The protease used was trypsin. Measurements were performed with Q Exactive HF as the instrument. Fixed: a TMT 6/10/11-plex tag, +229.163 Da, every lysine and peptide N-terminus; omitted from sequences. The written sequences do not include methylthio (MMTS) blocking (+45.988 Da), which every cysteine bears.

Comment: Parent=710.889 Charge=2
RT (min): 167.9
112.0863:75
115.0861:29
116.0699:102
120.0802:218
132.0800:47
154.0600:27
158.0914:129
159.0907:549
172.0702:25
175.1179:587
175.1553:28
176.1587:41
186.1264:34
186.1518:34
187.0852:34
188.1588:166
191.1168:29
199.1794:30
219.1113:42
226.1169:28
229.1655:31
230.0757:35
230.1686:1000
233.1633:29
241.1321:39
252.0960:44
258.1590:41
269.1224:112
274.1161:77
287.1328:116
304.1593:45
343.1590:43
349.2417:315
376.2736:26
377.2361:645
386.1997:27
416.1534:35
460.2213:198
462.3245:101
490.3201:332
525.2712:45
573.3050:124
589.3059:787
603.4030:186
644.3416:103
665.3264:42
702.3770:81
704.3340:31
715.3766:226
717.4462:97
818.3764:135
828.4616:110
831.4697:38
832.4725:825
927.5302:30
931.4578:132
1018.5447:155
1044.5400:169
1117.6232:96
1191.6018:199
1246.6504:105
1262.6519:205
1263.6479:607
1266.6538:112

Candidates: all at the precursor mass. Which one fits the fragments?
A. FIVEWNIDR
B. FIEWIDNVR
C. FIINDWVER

C, i.e. FIINDWVER. For the b and y ions, the match counts are 7 for A, 6 for B and 15 for C.

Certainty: 99%
Labelled peaks:
112.0863: Imm-R-17
120.0802: Imm-F
158.0914: y1-17
159.0907: Imm-W
175.1179: y1
230.0757: int(ND)
230.1686: whole tag
287.1328: y2-17
304.1593: y2
343.1590: int(IND)
349.2417: a1
377.2361: b1
386.1997: y3-17
416.1534: int(NDW)
462.3245: a2
490.3201: b2
589.3059: y4
603.4030: b3
702.3770: precursor-17^2
704.3340: y5
717.4462: b4
818.3764: y6
832.4725: b5
931.4578: y7
1018.5447: b6
1044.5400: y8
1117.6232: b7
1246.6504: b8